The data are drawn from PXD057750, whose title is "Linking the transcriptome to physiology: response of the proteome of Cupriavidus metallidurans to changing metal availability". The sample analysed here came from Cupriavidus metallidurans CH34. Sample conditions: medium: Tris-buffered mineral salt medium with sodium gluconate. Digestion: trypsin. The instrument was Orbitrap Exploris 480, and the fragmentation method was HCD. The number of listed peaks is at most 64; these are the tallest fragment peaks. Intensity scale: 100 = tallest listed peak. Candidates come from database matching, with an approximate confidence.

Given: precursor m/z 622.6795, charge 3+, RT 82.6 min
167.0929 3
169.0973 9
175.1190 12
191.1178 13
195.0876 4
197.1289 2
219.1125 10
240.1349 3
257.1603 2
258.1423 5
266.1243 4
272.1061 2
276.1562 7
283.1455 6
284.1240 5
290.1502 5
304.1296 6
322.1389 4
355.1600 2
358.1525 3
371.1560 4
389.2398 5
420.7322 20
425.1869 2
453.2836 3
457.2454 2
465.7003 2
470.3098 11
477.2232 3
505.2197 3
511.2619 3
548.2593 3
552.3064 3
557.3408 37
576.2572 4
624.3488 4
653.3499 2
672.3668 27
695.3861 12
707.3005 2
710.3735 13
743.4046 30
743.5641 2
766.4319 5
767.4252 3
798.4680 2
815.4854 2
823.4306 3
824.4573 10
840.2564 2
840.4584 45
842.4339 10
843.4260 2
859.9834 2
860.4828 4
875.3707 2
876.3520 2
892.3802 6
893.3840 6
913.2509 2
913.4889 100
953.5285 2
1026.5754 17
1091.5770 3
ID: FAAIRPAADLPADSPVVR
Posterior probability: 99%
Mods: none
Elemental formula: C84H136N24O24
Calculated mass: 1865.0159 Da
Explained intensity: 71%
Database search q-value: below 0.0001
From protein: Cytochrome c (Rmet_4636, Q1LEC8)
Position in protein: 184-201
Order not shown by the fragments: I4-A8, P15-V17
Assigned peaks:
913.4889  b9
840.4584  y8
557.3408  y5
743.4046  y7
672.3668  y6
420.7322  y8²⁺
1026.5754  b10
191.1178  a2
175.1190  y1
470.3098  y4
219.1125  b2
824.4573  y16²⁺
169.0973  int. PA
290.1502  b3
284.1240  int. PAD
371.1560  int. PADS
860.4828  y17²⁺ iso1
823.4306  y8-NH3
453.2836  y4-NH3
240.1349  int. PAA
859.9834  y17²⁺
798.4680  b8
355.1600  int. PAAD
257.1603  y2-NH3
197.1289  int. PV
457.2454  b9²⁺
Likely also present: FYGHAMQGMMGTYLEK (3+, m/z 621.95): y2 276.1562, y3 389.2398, b4 505.2197, y4 552.3064, b5 576.2572, y5 653.3499, b6 707.3005, y6 710.3735, b8 892.3802